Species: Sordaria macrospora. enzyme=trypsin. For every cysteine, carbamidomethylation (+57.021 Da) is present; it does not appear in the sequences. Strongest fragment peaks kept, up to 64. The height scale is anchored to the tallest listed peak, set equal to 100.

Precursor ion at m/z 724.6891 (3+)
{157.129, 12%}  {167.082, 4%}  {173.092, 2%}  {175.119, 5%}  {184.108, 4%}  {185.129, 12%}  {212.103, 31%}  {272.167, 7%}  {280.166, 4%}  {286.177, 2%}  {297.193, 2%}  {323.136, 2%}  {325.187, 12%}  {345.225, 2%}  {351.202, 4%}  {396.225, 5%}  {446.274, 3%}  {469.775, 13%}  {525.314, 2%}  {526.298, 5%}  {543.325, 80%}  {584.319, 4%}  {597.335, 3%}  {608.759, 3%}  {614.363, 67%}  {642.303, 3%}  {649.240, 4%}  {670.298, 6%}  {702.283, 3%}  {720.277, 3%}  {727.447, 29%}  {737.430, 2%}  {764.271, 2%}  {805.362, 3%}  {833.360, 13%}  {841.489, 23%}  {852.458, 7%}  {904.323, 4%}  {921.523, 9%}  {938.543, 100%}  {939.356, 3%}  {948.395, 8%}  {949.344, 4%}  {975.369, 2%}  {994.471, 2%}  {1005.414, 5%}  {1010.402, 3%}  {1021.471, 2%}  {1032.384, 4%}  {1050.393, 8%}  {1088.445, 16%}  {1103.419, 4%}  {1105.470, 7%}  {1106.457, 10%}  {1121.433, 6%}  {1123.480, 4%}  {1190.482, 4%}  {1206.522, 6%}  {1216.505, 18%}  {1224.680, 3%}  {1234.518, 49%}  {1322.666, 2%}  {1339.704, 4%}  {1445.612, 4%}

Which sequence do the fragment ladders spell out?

The precursor has m/z 724.6891 and charge 3+, which gives a neutral mass of 2171.045 Da.

In the y series, reading runs from the C-terminus and begins at water plus a proton (19.018):
y1 175.119: +156.101 = R
y3 345.225: +170.106 = a gap, perhaps A + V, or G + L/I
y4 446.274: +101.049 = T
y5 543.325: +97.051 = P
y6 614.363: +71.038 = A
y7 727.447: +113.084 = L/I
y8 841.489: +114.042 = N
y9 938.543: +97.054 = P
y 1224.680: +286.137 = residues not identified by this step
y 1339.704: +115.024 = maybe D
End of the y ladder to MH+: 832.35 = residues not identified by this step

b-ion series, N-terminus onward, starting at 1.007 (a proton):
b2 185.129: +184.122 = a gap, perhaps A + L/I
b3 286.177: +101.048 = T
b 670.298: +384.121 = residues not identified by this step
b 833.360: +163.062 = Y
b 948.395: +115.035 = maybe D
b 1005.414: +57.019 = G
b 1106.457: +101.043 = T
b 1234.518: +128.061 = Q
b 1445.612: +211.094 = a gap, perhaps N + P

Combined: [184.122]T[384.121]Y[115.035]GTQPNLAPT[170.106]R. These steps give only the mass of each gap. Mass does not tell L from I, so L stands for either.

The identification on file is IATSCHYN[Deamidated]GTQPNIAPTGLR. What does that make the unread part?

IA weighs 184.121, for the gap of 184.122.
SC[Carbamidomethyl]H weighs 384.122, for the gap of 384.121.
N[Deamidated] weighs 115.027, for the gap of 115.035.
GL weighs 170.106, for the gap of 170.106.
Peptide mass: 2171.043 Da (calculated).

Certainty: almost certain
Fragment matches: y1 +R (175.119) | y3 +GL (345.225) | y4 +T (446.274) | y5 +P (543.325) | y5(2+) (272.167) | y6 +A (614.363) | y7 +I (727.447) | y8 +N (841.489) | y9 +P (938.543) | y9(2+) (469.775) | y12 +GTQ (1224.680) | y13 +N[Deamidated] (1339.704) | y18(2+) (994.471) | b2 +IA (185.129) | b3 +T (286.177) | b6 +SCH (670.298) | b7 +Y (833.360) | b8 +N[Deamidated] (948.395) | b9 +G (1005.414) | b10 +T (1106.457) | b11 +Q (1234.518) | b13 +PN (1445.612) | y5-H2O (525.314) | y5-NH3 (526.298) | y6-NH3 (597.335) | y9-NH3 (921.523) | y13-NH3 (1322.666) | y19-NH3(2+) (1021.471) | b10-H2O (1088.445) | b11-H2O (1216.505) | b11-H2O(2+) (608.759) | a6 (642.303) | a7 (805.362) | a11 (1206.522) | int(AT) (173.092) | int(PN-CO) (184.108) | int(PN) (212.103) | int(PNI) (325.187) | int(PNIA) (396.225)